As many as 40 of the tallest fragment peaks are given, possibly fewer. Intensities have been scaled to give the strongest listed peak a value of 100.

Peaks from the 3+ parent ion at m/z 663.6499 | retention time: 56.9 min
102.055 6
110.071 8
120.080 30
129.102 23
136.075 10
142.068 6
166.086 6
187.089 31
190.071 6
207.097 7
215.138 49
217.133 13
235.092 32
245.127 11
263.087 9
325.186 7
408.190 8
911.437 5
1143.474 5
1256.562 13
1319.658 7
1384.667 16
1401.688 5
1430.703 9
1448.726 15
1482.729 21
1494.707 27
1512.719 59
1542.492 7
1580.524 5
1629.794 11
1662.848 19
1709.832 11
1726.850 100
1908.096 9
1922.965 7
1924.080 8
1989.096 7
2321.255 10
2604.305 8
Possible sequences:
#1 MMPFYLM(ox)KDCEIKQPV (strong)
Modifications: oxidation on M7; Formula: C89H141N19O24S4; Theoretical neutral mass: 1987.9280 Da; Share of listed intensity explained: 53%; Bond coverage: 5 of 15; Measured neutral mass: 1987.928 Da; Order not fixed by the main ion series: L6-Q14, P15-V16
Explained peaks: y14 at 1726.850 | y2 at 215.138 | a2 at 235.092 | Imm-F at 120.080 | y12 at 1482.729 | y14-CH4SO at 1662.848 | int PF-CO at 217.133 | int PF at 245.127 | y14-NH3 at 1709.832 | y13 at 1629.794 | Imm-Y at 136.075 | b2 at 263.087 | int PFY at 408.190 | y3-H2O at 325.186 | y11 at 1319.658 | Imm-E at 102.055

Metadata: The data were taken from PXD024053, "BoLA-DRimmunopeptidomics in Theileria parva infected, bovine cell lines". Organism of origin: Bos taurus. Digestion protocol: none (no protease).